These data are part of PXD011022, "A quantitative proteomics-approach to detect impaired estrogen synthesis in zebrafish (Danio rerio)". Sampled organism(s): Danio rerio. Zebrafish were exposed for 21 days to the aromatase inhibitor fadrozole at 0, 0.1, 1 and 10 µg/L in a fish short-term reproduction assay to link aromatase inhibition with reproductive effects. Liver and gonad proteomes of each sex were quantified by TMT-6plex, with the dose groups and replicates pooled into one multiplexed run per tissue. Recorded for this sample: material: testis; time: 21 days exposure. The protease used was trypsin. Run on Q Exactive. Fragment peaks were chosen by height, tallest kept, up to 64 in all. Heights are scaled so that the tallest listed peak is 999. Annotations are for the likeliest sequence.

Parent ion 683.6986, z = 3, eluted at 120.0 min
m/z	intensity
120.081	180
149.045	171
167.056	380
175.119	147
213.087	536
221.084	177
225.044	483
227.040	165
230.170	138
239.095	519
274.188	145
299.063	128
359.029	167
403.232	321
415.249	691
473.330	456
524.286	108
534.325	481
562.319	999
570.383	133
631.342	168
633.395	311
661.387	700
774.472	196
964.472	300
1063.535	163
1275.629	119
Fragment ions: 175.119 -> y1 +R | 274.188 -> y2 +V | 403.232 -> y3 +E | 631.342 -> y5 +LD | 964.472 -> y8 +GEF | 1063.535 -> y9 +V | 1275.629 -> y11 +PD | 415.249 -> b2 +(tmt)-AN | 562.319 -> b3 +F | 661.387 -> b4 +V | 774.472 -> b5 +L | 534.325 -> a3 | 633.395 -> a4 | 213.087 -> internal PD | 120.081 -> imm. F | 230.170 -> whole tag
Potential peptides:
* (tmt)-ANFVLPDVGEFLDEVR | 0.99
Mods: a TMT 6/10/11-plex tag on the N-terminus
Intensity explained: 66%
Bond coverage: 10 of 15
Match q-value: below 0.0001
Species: Danio rerio
Observed mass: 2048.074 Da
Residues whose order the peaks leave open: A1-N2, P6-D7, G9-F11, L12-D13